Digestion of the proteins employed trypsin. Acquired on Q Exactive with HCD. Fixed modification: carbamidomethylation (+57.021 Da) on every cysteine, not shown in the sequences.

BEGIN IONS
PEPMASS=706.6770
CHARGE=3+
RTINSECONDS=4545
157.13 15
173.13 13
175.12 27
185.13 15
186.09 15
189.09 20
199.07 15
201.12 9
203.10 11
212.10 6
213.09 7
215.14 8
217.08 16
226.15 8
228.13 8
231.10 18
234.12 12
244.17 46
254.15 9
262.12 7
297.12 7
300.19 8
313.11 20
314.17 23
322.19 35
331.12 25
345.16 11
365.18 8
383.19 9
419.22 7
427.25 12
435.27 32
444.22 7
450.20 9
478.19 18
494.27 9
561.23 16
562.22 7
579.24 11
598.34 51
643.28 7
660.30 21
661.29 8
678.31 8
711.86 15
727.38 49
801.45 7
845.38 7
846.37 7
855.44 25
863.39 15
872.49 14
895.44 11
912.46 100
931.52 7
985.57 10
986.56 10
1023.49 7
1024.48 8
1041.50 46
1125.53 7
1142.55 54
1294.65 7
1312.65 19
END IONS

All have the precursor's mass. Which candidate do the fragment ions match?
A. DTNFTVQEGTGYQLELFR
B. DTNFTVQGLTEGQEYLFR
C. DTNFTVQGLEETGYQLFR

Candidate B: DTNFTVQGLTEGQEYLFR. The number of matched b and y ions is 9 for A, 16 for B and 11 for C.

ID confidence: firm
Labelled peaks:
| m/z | ion |
|---|---|
| 912.46 | y7 |
| 1142.55 | y9 |
| 598.34 | y4 |
| 727.38 | y5 |
| 1041.50 | y8 |
| 322.19 | y2 |
| 435.27 | y3 |
| 175.12 | y1 |
| 331.12 | b3 |
| 855.44 | y6 |
| 660.30 | b6-H2O |
| 189.09 | a2 |
| 313.11 | b3-H2O |
| 1312.65 | y11 |
| 231.10 | int TE |
| 478.19 | b4 |
| 561.23 | b5-H2O |
| 217.08 | b2 |
| 186.09 | int QG |
| 199.07 | b2-H2O |
| 863.39 | b8 |
| 711.86 | y12-H2O++ |
| 173.13 | int TV-CO |
| 234.12 | int NF-CO |
| 579.24 | b5 |
| 895.44 | y7-NH3 |
| 203.10 | int TE-CO |
| 201.12 | int TV |
| 450.20 | a4 |
| 215.14 | int LT |
| 228.13 | int VQ |
| 1024.48 | y8-NH3 |
| 678.31 | b6 |
| 262.12 | int NF |
| 846.37 | b8-NH3 |
| 419.22 | y6-H2O++ |
| 213.09 | int TE-H2O |
| 845.38 | b8-H2O |
| 1023.49 | y8-H2O |